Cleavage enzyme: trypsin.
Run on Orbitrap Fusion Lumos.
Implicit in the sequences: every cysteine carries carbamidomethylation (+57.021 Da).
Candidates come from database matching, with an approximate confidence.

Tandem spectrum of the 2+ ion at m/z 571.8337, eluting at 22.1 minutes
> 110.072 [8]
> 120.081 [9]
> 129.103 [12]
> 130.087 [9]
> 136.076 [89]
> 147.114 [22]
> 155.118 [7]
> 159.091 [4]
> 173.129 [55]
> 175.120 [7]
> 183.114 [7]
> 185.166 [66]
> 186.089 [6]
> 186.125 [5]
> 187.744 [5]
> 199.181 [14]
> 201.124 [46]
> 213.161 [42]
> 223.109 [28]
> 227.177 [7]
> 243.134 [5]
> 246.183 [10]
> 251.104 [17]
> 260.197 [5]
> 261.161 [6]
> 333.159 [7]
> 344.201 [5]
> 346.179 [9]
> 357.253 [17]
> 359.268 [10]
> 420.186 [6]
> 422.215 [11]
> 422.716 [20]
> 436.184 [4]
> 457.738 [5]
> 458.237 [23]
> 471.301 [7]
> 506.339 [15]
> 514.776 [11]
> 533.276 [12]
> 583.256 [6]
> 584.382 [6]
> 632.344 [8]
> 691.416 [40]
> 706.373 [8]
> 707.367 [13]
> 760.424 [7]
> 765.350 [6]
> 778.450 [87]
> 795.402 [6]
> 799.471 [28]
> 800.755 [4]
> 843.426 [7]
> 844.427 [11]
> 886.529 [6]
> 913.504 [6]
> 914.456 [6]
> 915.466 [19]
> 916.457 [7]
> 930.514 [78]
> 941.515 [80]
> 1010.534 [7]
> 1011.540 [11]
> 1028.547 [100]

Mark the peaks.
129.103 y1-H2O; 130.087 y1-NH3; 147.114 y1; 185.166 a2; 213.161 b2; 260.197 y2; 344.201 b3; 357.253 y3; 471.301 y4; 584.382 y5; 799.471 y7; 930.514 y8

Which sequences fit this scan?
IVMSQLNPLK
ID confidence: 99%
Probable co-eluting peptide: ISYSGQFLVK, charge 2, m/z 571.32; its peaks: 201.124 b2; 246.183 y2; 359.268 y3; 506.339 y4; 691.416 y6; 778.450 y7; 941.515 y8; 1028.547 y9